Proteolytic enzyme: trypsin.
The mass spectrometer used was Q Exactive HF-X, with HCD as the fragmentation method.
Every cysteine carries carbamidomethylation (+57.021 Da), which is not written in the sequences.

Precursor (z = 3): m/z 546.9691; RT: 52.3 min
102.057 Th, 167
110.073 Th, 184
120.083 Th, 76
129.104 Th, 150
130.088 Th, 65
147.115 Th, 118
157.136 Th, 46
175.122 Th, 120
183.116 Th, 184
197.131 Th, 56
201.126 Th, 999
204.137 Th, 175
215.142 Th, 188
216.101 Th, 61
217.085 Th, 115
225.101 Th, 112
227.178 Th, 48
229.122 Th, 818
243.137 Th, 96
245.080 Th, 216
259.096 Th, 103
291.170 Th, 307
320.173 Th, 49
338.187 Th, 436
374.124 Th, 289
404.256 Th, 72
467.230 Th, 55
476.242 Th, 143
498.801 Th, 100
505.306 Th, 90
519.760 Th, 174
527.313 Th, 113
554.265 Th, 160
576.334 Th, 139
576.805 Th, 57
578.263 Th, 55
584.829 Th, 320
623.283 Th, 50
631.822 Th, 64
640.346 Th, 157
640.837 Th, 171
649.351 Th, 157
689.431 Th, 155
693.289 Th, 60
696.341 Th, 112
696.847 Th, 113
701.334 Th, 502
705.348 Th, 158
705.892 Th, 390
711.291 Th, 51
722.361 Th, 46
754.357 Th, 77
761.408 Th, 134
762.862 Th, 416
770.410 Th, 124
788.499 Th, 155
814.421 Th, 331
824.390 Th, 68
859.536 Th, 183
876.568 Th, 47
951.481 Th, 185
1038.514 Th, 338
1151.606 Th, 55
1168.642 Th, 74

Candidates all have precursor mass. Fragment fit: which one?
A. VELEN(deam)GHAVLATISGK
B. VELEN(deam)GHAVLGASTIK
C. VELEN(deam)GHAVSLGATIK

(A)

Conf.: 99%
Identified fragments: 201.126 = a2; 229.122 = b2; 705.892 = y14²⁺; 584.829 = y12²⁺; 291.170 = y3; 245.080 = internal EN(deam); 215.142 = internal TI; 110.073 = imm H; 859.536 = y9; 204.137 = y2; 640.837 = y13-NH3²⁺; 102.057 = imm E; 649.351 = y13²⁺; 640.346 = y13-H2O²⁺; 689.431 = y7; 788.499 = y8; 129.104 = y1-H2O; 761.408 = y15-H2O²⁺; 770.410 = y15²⁺; 147.115 = y1; 217.085 = internal EN(deam)-CO; 527.313 = y11²⁺; 498.801 = y10²⁺; 243.137 = internal EL; 505.306 = y5; 1168.642 = y12; 404.256 = y4; 130.088 = y1-NH3; 197.131 = internal TI-H2O; 467.230 = b9-NH3²⁺